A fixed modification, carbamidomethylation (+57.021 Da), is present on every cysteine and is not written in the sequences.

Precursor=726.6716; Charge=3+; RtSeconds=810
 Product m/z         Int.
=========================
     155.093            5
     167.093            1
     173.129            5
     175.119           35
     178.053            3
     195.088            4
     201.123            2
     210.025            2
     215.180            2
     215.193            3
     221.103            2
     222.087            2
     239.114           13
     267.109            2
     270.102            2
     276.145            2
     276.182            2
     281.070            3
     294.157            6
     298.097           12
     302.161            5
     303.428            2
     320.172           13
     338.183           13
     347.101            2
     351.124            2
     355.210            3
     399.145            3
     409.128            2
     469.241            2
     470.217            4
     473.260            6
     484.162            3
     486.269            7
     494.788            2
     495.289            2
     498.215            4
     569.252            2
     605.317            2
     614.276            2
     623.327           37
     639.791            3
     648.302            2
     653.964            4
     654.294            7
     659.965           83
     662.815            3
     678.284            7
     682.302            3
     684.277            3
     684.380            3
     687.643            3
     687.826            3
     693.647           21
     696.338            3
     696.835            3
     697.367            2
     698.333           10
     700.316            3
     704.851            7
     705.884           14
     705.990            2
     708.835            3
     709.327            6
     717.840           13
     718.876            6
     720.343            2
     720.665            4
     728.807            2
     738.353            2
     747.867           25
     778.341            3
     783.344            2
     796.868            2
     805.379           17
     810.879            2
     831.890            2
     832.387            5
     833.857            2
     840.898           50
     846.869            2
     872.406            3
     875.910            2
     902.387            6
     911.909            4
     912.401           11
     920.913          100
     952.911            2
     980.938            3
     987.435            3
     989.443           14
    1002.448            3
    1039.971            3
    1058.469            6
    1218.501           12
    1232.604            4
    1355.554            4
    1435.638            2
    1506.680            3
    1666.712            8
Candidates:
1. VTHCADVACQAARDHPVDR [99%]
Modified residues: only the fixed ones; Chemical formula: C87H140N32O30S2; Calculated monoisotopic mass: 2176.9855 Da; Mass error: +3.4 ppm; Backbone bonds with an ion: 12 of 18; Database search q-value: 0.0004; Protein match: Uncharacterized protein (NITINOP_1004, A0A0S4KUG9); Organism: Candidatus Nitrospira; Measured neutral mass: 2176.993 Da
Peak assignments: 175.119: y1; 486.269: y4; 623.327: y5; 738.353: y6; 662.815: y11^2; 698.333: y12^2; 747.867: y13^2; 805.379: y14^2; 840.898: y15^2; 920.913: y16^2; 614.276: y16^3; 989.443: y17^2; 659.965: y17^3; 1039.971: y18^2; 693.647: y18^3; 201.123: b2; 338.183: b3; 498.215: b4; 569.252: b5; 684.277: b6; 783.344: b7; 778.341: b14^2; 846.869: b15^2; 1002.448: b18^2; 469.241: y4-NH3; 605.317: y5-H2O; 720.343: y6-H2O; 654.294: y11-NH3^2; 796.868: y14-NH3^2; 831.890: y15-H2O^2; 832.387: y15-NH3^2; 911.909: y16-H2O^2; 912.401: y16-NH3^2; 980.938: y17-NH3^2; 320.172: b3-H2O; 173.129: a2; 470.217: a4; 720.665: prec-H2O^3; 221.103: internal-TH-H2O; 239.114: internal-TH; 270.102: internal-HC-CO; 298.097: internal-HC; 347.101: internal-CAD; 399.145: internal-THC; 484.162: internal-HCAD

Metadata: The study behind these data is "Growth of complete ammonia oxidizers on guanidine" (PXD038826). This sample is of Candidatus Nitrospira inopinata origin. The digestion used trypsin. Mass spectrometer: Q Exactive HF. Fragmentation method: HCD.